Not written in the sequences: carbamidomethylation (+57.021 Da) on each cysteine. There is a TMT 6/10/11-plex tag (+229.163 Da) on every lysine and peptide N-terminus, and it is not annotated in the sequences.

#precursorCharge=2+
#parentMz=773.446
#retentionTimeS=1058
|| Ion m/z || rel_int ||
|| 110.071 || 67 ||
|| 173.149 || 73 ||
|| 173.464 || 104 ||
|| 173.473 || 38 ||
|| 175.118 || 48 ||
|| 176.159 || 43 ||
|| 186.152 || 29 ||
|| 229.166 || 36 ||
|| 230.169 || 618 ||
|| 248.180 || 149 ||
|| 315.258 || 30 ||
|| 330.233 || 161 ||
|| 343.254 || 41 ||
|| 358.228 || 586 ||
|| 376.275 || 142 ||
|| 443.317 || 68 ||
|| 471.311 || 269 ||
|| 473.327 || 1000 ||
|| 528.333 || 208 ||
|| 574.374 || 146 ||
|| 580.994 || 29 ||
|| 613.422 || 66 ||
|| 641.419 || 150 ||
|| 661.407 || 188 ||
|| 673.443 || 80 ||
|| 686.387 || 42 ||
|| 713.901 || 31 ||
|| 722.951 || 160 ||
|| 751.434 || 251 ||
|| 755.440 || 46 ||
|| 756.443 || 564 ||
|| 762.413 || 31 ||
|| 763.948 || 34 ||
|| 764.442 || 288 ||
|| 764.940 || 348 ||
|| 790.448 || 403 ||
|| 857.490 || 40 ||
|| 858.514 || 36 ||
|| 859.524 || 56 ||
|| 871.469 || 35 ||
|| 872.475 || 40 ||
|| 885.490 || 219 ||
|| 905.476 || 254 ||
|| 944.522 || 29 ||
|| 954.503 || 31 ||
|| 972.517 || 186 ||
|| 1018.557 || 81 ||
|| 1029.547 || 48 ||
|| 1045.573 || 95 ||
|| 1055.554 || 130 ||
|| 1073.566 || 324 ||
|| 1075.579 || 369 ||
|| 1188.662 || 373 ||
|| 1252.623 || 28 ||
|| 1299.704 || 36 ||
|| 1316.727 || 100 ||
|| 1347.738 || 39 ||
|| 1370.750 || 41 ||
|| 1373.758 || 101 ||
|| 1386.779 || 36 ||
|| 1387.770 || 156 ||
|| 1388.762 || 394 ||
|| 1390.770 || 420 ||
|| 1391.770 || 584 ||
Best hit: QLGLDESTPK
Est. probability: 99%
Alternatives: nothing close
Mods: only the fixed ones
Elemental formula: C62[13C]8H118N14[15N]2O22
Intensity explained: 68%
Protein match: Brix domain-containing protein (CTHT_0004820, G0RXZ3)
Organism: Chaetomium thermophilum
Marked peaks:
- y1, 376.275
- y2, 473.327
- y3, 574.374
- y4, 661.407
- y5, 790.448
- y6, 905.476
- y7, 1018.557
- y8, 1075.579
- y9, 1188.662
- b1, 358.228
- b2, 471.311
- b3, 528.333
- b4, 641.419
- b5, 756.443
- b6, 885.490
- b7, 972.517
- b8, 1073.566
- b7-H2O, 954.503
- b8-H2O, 1055.554
- a1, 330.233
- a2, 443.317
- a4, 613.422
- a6, 857.490
- a7, 944.522
- a8, 1045.573
- parent-H2O++, 764.442
- parent-NH3++, 764.940
- intact tag, 230.169

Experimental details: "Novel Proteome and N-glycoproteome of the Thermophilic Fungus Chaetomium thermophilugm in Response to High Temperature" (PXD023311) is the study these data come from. Source species: Thermochaetoides thermophila. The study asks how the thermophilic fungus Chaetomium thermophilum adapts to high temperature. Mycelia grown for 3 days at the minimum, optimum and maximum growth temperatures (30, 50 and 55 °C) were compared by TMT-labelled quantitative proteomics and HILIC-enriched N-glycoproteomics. Sample details: strain: CGMCC 3.17990; material: mycelium; medium: CCM medium; time: 3 days growth; temperature: 30, 50 and 55 °C mixed in one TMT set; fraction: 13. The digest was prepared with trypsin. The measurements used Q Exactive Plus as the mass spectrometer and HCD for fragmentation.